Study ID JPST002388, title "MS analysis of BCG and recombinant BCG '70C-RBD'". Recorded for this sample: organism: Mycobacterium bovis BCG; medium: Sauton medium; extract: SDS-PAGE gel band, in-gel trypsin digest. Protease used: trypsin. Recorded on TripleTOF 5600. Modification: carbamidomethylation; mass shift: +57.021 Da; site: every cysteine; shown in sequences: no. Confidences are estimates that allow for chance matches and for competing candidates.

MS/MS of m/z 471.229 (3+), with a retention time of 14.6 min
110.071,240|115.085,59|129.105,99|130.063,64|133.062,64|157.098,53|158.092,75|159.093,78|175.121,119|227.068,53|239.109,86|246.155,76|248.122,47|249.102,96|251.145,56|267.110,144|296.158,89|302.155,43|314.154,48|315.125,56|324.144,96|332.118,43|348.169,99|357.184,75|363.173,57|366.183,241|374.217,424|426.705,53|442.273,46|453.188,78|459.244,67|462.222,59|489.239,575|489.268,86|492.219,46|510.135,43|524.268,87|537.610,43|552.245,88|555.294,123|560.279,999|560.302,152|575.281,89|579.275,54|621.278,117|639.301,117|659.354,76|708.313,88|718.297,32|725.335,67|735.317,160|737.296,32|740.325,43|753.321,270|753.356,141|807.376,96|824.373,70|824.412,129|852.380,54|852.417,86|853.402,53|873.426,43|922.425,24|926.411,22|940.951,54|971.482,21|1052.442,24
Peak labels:
ion	m/z
H immonium	110.071
y1-17	158.092
W immonium	159.093
y1	175.121
y2	246.155
int EH-18	249.102
int EH	267.110
b3-18	348.169
y3-17	357.184
b3	366.183
y3	374.217
b7(2+)	426.705
int EHW	453.188
b8(2+)	462.222
y4	489.239
y5	560.279
b5-18	621.278
b5	639.301
y6	659.354
b6-18	735.317
b6	753.321
a7	824.412
b7	852.417
First choice: VEHWSNVADQAR
Est. probability: 99%
Modifications: none | Formula: C60H90N20O20 | Calculated monoisotopic mass: 1410.6640 Da | Share of listed intensity explained: 61% | Bonds covered: 8 of 11 | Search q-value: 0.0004 | Measured neutral mass: 1410.665 Da | Residues whose order the peaks leave open: V1-H3, W4-S5